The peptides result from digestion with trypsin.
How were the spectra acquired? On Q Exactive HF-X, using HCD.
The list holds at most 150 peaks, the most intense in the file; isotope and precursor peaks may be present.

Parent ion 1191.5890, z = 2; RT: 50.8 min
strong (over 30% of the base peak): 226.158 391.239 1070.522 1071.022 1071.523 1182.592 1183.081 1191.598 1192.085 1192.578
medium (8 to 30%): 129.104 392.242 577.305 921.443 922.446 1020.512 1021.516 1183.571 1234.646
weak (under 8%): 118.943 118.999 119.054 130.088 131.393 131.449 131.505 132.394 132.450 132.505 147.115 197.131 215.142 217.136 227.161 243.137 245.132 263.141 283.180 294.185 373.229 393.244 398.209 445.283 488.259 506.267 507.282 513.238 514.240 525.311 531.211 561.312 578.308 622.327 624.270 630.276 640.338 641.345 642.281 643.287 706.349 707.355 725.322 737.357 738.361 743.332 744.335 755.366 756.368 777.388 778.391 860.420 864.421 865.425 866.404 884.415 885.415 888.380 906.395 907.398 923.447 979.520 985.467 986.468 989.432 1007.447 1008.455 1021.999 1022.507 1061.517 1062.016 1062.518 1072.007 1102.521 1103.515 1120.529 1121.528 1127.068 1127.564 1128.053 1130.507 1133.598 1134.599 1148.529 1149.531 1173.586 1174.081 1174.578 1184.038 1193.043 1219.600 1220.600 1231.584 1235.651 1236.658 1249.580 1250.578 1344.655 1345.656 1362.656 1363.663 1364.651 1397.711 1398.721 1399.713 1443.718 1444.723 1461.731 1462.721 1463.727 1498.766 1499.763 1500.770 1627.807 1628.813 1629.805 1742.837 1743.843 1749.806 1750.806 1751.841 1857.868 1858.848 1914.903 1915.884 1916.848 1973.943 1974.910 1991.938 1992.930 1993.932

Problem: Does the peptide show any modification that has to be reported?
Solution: Negative.

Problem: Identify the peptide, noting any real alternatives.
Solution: ELPKGDDETYTIVGSAEADPFK
Confidence in the match: 99%

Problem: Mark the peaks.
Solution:
ion	m/z
y1	147.115
y2	294.185
y3	391.239
y4	506.267
y5	577.305
y6	706.349
y7	777.388
y8	864.421
y9	921.443
y10	1020.512
y11	1133.598
y12	1234.646
y13	1397.711
y14	1498.766
y15	1627.807
y16	1742.837
y17	1857.868
y19++	1021.999
y20++	1070.522
y21++	1127.068
b2	243.137
b5	525.311
b6	640.338
b7	755.366
b8	884.415
b9	985.467
b10	1148.529
b11	1249.580
b12	1362.656
b13	1461.731
b19	1991.938
y1-H2O	129.104
y1-NH3	130.088
y3-H2O	373.229
y4-H2O	488.259
y20-H2O++	1061.517
b6-H2O	622.327
b7-H2O	737.357
b8-H2O	866.404
b10-H2O	1130.507
b12-H2O	1344.655
b13-H2O	1443.718
b19-NH3	1974.910
a2	215.142
a10	1120.529
precursor-H2O++	1182.592
precursor-NH3++	1183.081
int(PF-CO)	217.136
int(PK)	226.158
int(PF)	245.132
int(PKG)	283.180
int(PKGD)	398.209
int(PKGDD)	513.238
int(PKGDDE)	642.281
int(PK) isotope	227.161
y3 isotope	392.242
y3 2nd isotope	393.244
int(PKGDD) isotope	514.240
y5 isotope	578.308
b6 isotope	641.345
int(PKGDDE) isotope	643.287
y6 isotope	707.355
b7-H2O isotope	738.361
b7 isotope	756.368
y7 isotope	778.391
y8 isotope	865.425
b8 isotope	885.415
y9 isotope	922.446
y9 2nd isotope	923.447
b9 isotope	986.468
y10 isotope	1021.516
y19++ isotope	1022.507
y20-H2O++ isotope	1062.016
y20-H2O++ 2nd isotope	1062.518
y20++ isotope	1071.022
y20++ 2nd isotope	1071.523
a10 isotope	1121.528
y21++ isotope	1127.564
y11 isotope	1134.599
b10 isotope	1149.531
y12 isotope	1235.651
y12 2nd isotope	1236.658
b11 isotope	1250.578
b12-H2O isotope	1345.656
b12 isotope	1363.663
y13 isotope	1398.721
y13 2nd isotope	1399.713
b13-H2O isotope	1444.723
y14 isotope	1499.763
y14 2nd isotope	1500.770
y15 isotope	1628.813
y15 2nd isotope	1629.805
y16 isotope	1743.843
b19 isotope	1992.930
b19 2nd isotope	1993.932

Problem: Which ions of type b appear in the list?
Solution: b2, b5, b6, b7, b8, b9, b10, b11, b12, b13 and b19.

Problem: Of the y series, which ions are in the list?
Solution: y1, y2, y3, y4, y5, y6, y7, y8, y9, y10, y11, y12, y13, y14, y15, y16, y17, y19, y20 and y21.

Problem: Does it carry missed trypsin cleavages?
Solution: Cleavage did not occur after K4; the total is 1.